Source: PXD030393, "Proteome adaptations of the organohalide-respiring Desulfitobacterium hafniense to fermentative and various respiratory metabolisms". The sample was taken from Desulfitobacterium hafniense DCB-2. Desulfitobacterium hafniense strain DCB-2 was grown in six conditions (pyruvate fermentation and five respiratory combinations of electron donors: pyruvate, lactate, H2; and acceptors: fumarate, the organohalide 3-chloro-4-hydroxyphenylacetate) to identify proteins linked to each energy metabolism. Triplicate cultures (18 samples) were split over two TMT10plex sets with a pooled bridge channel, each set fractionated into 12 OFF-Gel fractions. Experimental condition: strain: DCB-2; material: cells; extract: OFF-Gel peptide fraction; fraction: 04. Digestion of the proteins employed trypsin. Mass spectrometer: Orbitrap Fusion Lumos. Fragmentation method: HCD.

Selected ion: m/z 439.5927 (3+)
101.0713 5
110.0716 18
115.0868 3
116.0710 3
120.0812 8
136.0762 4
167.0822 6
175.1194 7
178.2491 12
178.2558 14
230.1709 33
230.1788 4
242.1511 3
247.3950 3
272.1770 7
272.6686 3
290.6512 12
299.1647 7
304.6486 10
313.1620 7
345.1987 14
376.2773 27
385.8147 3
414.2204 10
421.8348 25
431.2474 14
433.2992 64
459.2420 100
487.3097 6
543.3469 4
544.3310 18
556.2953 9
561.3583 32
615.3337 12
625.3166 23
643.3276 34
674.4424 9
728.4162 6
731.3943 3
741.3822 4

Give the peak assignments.
376.2773 (y1 +K(+229.16)) | 433.2992 (y2 +G) | 561.3583 (y3 +Q) | 674.4424 (y4 +L) | 345.1987 (b1 +(+229.16)-D) | 459.2420 (b2 +N) | 556.2953 (b3 +P) | 643.3276 (b4 +S) | 543.3469 (y3-H2O) | 544.3310 (y3-NH3) | 272.6686 (y3-NH3++) | 625.3166 (b4-H2O) | 431.2474 (a2) | 615.3337 (a4) | 242.1511 (LQ internal) | 101.0713 (Q immonium) | 230.1709 (whole tag)

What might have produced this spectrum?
{"(+229.16)-DNPSLQGK(+229.16)": 0.99}